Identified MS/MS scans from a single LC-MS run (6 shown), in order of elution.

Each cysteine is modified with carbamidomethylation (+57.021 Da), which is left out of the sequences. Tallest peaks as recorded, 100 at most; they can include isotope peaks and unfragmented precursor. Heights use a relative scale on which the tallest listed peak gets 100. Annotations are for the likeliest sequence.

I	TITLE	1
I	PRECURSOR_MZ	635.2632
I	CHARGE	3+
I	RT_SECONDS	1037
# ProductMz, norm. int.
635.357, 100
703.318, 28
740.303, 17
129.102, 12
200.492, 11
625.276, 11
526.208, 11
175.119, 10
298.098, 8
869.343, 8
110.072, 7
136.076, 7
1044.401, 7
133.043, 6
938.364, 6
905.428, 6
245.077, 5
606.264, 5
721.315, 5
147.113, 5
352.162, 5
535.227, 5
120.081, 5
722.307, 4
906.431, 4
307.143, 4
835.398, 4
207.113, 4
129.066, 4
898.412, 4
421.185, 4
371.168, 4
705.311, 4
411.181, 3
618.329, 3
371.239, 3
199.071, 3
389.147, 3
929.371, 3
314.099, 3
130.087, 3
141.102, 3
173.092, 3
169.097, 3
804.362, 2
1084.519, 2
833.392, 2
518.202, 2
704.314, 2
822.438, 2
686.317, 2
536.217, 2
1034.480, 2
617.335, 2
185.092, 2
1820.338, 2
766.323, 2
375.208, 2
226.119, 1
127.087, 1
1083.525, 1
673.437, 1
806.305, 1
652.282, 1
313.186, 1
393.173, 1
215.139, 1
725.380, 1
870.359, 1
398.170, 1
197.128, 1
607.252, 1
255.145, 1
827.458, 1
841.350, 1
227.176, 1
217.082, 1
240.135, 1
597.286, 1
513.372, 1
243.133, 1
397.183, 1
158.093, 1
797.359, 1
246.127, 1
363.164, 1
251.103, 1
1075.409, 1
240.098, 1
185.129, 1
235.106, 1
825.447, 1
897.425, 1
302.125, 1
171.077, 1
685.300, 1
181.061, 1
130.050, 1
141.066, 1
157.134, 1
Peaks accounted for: 147.113: y1 +K; 307.143: y2 +C; 421.185: y3 +N; 535.227: y4 +N; 606.264: y5 +A; 703.318: y6 +P; 352.162: y6^2; 804.362: y7 +T; 298.098: b2 +HC; 411.181: b3 +I; 526.208: b4 +D; 625.276: b5 +V; 740.303: b6 +D; 869.343: b7 +E; 129.102: y1-18; 130.087: y1-17; 518.202: y4-17; 393.173: b3-18; 841.350: a7; 389.147: internal CID; 397.183: internal PANN; 110.072: imm H; 133.043: imm C(cam)
Proposed peptides:
- HCIDVDECATPANNCK (99%)
Bonds covered: 13 of 15 | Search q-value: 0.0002

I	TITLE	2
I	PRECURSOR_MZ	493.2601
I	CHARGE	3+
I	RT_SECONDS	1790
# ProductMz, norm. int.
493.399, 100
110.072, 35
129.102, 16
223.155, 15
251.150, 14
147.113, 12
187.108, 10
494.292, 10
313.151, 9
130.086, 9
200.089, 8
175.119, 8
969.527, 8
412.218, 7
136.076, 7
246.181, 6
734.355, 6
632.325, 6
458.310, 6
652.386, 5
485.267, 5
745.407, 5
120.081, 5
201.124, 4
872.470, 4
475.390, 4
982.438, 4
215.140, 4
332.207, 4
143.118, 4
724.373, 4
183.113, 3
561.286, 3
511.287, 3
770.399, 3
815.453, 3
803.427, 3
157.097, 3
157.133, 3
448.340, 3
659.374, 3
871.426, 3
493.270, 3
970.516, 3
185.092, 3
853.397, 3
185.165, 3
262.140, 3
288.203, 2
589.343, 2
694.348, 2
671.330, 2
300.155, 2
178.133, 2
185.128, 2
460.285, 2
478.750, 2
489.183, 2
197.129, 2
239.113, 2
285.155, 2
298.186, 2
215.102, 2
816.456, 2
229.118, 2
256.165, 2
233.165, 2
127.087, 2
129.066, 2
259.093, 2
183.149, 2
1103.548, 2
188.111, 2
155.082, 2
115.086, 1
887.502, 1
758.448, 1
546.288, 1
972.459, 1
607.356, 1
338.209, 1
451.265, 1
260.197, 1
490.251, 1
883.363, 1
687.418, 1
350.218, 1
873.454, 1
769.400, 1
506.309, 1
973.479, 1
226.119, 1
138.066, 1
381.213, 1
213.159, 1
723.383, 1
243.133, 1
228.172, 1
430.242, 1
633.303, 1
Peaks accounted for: 147.113: y1 +K; 246.181: y2 +V; 633.303: y5 +EEE; 734.355: y6 +T; 972.459: y8 +TH; 251.150: b2 +HL; 350.218: b3 +V; 506.309: b5 +GV; 607.356: b6 +T; 1103.548: b10; 129.102: y1-18; 130.086: y1-17; 228.172: y2-18; 853.397: y7-18; 332.207: b3-18; 589.343: b6-18; 478.750: b9-18^2; 223.155: a2; 256.165: internal VGV; 489.183: internal TEEE; 110.072: imm H
Proposed peptides:
- HLVGVTHTEEEVK (99%)
Bonds covered: 9 of 12 | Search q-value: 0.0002

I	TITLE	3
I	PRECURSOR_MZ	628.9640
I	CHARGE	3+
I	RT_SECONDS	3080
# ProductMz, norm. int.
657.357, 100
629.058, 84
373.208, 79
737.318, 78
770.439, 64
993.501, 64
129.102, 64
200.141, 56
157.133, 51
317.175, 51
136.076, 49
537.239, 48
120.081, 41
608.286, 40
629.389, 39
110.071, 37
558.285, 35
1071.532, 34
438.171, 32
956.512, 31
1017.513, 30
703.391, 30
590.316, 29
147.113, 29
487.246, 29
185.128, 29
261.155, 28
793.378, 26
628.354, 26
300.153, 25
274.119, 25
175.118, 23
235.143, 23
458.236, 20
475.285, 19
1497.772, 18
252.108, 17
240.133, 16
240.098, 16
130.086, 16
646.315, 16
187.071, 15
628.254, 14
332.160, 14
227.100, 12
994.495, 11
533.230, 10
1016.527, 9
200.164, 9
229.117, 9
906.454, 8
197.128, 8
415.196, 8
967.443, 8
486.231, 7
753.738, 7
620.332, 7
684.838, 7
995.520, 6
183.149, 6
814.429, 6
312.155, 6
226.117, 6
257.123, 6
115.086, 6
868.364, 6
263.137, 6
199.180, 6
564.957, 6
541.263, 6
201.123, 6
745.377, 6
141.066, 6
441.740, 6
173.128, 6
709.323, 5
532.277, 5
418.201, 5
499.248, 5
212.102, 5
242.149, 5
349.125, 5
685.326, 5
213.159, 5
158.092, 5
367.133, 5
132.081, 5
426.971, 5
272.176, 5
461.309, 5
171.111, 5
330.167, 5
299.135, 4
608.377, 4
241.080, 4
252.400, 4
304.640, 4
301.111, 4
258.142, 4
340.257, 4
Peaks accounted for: 147.113: y1 +K; 261.155: y2 +N; 475.285: y4 +TL; 590.316: y5 +D; 703.391: y6 +I; 1017.513: y9 +GEQ; 252.108: b2 +HN; 367.133: b3 +D; 438.171: b4 +A; 537.239: b5 +V; 608.286: b6 +A; 304.640: b6^2; 737.318: b7 +E; 868.364: b8 +M; 129.102: y1-18; 130.086: y1-17; 814.429: y7-17; 349.125: b3-18; 709.323: a7; 242.149: internal AVA; 301.111: internal NDA; 312.155: internal IDT-18; 330.167: internal IDT; 110.071: imm H
Proposed peptides:
- HNDAVAEMGEQIDTLNK (99%)
Bonds covered: 12 of 16 | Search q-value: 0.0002
Another precursor seems to contribute: ALDWIVANPEK, 2+, precursor 628.34. Ions: 185.128: b2; 300.153: b3; 373.208: y3; 486.231: b4; 487.246: y4; 558.285: y5; 657.357: y6; 770.439: y7; 956.512: y8

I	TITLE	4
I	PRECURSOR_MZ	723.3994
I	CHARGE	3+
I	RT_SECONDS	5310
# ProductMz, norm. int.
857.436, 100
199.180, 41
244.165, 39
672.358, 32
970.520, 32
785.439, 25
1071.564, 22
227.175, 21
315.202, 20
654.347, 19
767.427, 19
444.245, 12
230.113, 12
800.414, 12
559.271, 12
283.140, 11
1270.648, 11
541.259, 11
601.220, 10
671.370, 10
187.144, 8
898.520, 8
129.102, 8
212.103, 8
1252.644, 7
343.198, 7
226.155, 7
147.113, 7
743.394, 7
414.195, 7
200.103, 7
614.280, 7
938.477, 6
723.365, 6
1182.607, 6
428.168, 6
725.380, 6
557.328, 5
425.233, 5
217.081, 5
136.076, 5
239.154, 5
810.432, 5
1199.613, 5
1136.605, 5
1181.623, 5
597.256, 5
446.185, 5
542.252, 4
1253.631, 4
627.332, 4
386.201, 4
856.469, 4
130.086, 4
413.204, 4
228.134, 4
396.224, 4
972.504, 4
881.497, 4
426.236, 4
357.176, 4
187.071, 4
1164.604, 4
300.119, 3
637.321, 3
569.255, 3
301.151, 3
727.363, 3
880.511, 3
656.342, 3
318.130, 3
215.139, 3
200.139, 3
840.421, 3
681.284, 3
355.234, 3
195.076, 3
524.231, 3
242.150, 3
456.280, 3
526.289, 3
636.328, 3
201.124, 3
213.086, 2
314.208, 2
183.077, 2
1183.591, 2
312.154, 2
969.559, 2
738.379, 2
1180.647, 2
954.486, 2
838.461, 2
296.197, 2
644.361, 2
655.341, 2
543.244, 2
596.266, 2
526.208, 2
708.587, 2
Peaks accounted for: 147.113: y1 +K; 244.165: y2 +P; 315.202: y3 +A; 444.245: y4 +E; 557.328: y5 +I; 671.370: y6 +N; 800.414: y7 +E; 857.436: y8 +G; 970.520: y9 +I; 1071.564: y10 +T; 1199.613: y11 +Q; 227.175: b2 +IL; 314.208: b3 +S; 672.358: b6 +ETQ; 785.439: b7 +L; 898.520: b8 +L; 969.559: b9 +A; 129.102: y1-18; 130.086: y1-17; 226.155: y2-18; 426.236: y4-18; 1182.607: y11-17; 1252.644: y12-18; 1253.631: y12-17; 296.197: b3-18; 526.289: b5-18; 654.347: b6-18; 767.427: b7-18; 880.511: b8-18; 881.497: b8-17; 1180.647: b11-18; 199.180: a2; 644.361: a6; 187.071: internal GE; 187.144: internal TI-28; 200.103: internal AQ; 200.139: internal NI-28; 201.124: internal LS; 212.103: internal TQ-18; 215.139: internal TI; 217.081: internal SE; 228.134: internal NI; 230.113: internal TQ; 242.150: internal QL; 283.140: internal AQT-18; 300.119: internal SET-18; 301.151: internal AQT; 318.130: internal SET; 343.198: internal TQL; 355.234: internal QLL; 357.176: internal ENI; 414.195: internal IGEN; 446.185: internal SETQ; 456.280: internal TQLL
Proposed peptides:
- ILSETQLLAQTIGENIEAPK (99%)
Bonds covered: 16 of 19 | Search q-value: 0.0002

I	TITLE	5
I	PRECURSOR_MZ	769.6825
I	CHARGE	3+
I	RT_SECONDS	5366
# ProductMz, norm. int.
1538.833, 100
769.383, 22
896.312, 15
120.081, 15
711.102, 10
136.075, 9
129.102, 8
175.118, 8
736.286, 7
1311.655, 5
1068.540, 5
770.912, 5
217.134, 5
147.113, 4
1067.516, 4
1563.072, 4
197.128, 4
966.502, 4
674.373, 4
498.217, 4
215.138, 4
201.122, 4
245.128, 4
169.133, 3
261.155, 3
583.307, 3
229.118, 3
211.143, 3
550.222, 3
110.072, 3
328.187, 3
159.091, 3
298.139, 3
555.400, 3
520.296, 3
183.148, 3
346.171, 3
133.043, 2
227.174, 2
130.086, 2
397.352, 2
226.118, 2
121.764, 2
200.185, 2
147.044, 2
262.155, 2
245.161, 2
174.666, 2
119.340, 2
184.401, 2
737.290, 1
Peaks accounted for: 147.113: y1 +K; 261.155: y2 +N; 550.222: y4 +EC; 736.286: y6 +GE; 896.312: y7 +C; 201.122: b2 +IS; 583.307: b6; 129.102: y1-18; 130.086: y1-17; 133.043: imm C(cam); 737.290: y6 13C
Proposed peptides:
- ISPEGVDIVLDCLCGEECNK (90%)
Bonds covered: 7 of 19 | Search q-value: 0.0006

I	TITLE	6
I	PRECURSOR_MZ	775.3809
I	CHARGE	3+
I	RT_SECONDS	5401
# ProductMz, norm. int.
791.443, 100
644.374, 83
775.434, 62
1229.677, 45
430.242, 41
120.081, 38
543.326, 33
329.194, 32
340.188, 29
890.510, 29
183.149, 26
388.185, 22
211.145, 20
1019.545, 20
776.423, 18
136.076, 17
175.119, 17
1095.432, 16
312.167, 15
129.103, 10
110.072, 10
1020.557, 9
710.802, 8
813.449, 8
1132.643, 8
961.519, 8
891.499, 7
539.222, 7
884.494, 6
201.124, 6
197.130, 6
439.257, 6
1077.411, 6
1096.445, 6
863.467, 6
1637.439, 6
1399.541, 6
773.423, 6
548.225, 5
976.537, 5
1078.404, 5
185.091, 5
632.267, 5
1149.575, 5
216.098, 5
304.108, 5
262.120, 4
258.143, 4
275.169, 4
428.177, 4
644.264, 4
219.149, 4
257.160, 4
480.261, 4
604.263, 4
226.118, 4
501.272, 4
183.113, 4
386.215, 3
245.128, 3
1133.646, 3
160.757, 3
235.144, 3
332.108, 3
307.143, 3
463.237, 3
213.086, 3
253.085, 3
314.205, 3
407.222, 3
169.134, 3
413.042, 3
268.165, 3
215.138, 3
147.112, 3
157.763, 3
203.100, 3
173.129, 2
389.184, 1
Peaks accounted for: 175.119: y1 +R; 329.194: y3 +PG; 430.242: y4 +T; 543.326: y5 +I; 644.374: y6 +T; 791.443: y7 +F; 890.510: y8 +V; 1019.545: y9 +E; 1132.643: y10 +L; 773.423: y14^2; 213.086: b2 +DP; 428.177: b4 +NT; 632.267: b6 +GF; 1095.432: b10; 312.167: y3-17; 501.272: y9-18^2; 185.091: a2; 183.149: internal PL-28; 197.130: internal TI-18; 211.145: internal PL; 215.138: internal TI; 216.098: internal NT; 340.188: internal PLE; 439.257: internal PLEV; 120.081: imm F; 1096.445: b10 13C; 1133.646: y10 13C
Proposed peptides:
- DPNTGFM(+15.99)TNTPLEVFTITPGR (99%)
Bonds covered: 14 of 20 | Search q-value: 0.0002

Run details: Source species: Apis mellifera. Peptides were generated by digestion with trypsin. Acquisition instrument: Q Exactive.